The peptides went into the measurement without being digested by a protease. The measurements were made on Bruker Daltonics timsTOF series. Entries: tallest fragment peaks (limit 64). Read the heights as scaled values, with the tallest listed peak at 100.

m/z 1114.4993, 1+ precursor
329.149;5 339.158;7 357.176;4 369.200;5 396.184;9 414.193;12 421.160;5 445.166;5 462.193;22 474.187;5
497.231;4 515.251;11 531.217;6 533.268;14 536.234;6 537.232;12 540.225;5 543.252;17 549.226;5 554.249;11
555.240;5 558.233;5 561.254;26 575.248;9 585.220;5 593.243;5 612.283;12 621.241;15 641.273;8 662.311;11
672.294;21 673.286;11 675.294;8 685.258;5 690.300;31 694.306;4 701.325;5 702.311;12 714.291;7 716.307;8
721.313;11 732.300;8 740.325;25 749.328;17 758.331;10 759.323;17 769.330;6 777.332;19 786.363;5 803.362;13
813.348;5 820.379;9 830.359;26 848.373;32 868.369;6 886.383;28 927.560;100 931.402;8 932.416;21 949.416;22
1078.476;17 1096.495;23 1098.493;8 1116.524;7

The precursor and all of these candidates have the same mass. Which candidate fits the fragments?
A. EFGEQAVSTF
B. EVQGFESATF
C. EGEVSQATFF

Answer: B (EVQGFESATF). Matches (b and y ions) = 2 for A, 11 for B and 3 for C.

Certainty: 99%
Peak annotations: 357.18 [b3], 414.19 [b4], 462.19 [QGFE internal], 533.27 [a5], 536.23 [y5-H2O], 543.25 [b5-H2O], 554.25 [y5], 561.25 [b5], 662.31 [a6], 672.29 [b6-H2O], 673.29 [b6-NH3], 690.30 [b6], 701.33 [y6], 740.33 [y7-H2O], 749.33 [a7], 758.33 [y7], 759.32 [b7-H2O], 777.33 [b7], 820.38 [a8], 830.36 [b8-H2O], 848.37 [b8], 868.37 [y8-H2O], 886.38 [y8], 931.40 [b9-H2O], 949.42 [b9], 1096.50 [p-H2O]